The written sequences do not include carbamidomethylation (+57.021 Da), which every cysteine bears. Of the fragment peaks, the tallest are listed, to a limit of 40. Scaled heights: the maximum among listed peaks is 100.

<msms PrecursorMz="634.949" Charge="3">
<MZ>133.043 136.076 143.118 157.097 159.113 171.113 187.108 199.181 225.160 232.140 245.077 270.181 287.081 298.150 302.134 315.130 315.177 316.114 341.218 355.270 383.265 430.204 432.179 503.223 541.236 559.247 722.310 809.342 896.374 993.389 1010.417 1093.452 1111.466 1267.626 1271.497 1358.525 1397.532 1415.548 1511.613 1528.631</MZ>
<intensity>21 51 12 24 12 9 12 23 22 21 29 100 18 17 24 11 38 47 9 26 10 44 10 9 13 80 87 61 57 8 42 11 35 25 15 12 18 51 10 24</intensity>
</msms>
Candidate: none found

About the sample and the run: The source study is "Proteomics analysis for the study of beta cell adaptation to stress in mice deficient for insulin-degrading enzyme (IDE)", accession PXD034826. The sample was obtained from Mus musculus. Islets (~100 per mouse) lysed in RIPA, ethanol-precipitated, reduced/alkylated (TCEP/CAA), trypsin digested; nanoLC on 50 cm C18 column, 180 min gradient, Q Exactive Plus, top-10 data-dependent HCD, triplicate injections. Experimental condition: strain: NOD; material: pancreatic islets. Digestion was done with trypsin. These are deconvoluted peaks, so an ion of higher charge, the precursor included, can appear at its 1+ m/z.